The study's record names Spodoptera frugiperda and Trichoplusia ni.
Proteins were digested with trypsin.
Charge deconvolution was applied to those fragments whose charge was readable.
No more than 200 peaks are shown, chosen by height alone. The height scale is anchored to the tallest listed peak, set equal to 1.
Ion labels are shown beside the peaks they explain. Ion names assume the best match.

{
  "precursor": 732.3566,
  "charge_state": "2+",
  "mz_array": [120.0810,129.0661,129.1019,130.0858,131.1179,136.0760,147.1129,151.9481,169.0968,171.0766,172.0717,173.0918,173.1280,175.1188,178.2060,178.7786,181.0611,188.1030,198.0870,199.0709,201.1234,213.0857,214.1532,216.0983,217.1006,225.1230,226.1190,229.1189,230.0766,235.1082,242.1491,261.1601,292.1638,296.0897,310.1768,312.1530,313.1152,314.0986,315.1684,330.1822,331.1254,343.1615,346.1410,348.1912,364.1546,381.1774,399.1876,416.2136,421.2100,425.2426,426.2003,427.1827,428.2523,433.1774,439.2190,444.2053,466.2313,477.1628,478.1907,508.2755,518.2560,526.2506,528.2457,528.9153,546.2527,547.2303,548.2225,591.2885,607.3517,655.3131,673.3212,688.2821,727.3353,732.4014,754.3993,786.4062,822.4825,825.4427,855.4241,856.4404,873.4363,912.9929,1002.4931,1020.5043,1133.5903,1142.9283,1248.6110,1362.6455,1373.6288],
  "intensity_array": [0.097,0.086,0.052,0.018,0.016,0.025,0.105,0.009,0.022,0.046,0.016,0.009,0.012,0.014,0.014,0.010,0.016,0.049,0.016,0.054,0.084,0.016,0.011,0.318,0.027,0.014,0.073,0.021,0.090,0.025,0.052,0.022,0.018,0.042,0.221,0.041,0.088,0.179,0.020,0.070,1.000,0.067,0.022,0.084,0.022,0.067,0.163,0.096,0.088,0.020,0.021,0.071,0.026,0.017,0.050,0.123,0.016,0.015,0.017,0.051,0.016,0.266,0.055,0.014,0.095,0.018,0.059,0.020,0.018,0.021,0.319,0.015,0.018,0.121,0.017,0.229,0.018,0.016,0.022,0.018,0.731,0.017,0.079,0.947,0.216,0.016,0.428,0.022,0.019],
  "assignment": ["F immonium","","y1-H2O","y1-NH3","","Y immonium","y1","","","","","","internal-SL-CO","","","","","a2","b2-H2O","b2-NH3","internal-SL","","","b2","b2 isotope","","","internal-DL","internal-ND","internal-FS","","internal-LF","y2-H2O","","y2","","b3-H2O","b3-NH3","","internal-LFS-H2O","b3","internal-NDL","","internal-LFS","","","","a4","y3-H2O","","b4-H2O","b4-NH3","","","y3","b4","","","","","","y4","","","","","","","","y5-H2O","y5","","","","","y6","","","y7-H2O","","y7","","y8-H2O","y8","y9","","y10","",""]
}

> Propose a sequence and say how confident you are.
TNDLFSLFSEYK (0.99)

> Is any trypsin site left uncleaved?
None.

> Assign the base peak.
The signal at m/z 331.1254 corresponds to b3, namely the first 3 residues (TND), charge 1+.

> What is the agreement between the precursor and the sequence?
Since the calculated m/z is 732.3563, the error works out to +0.4 ppm.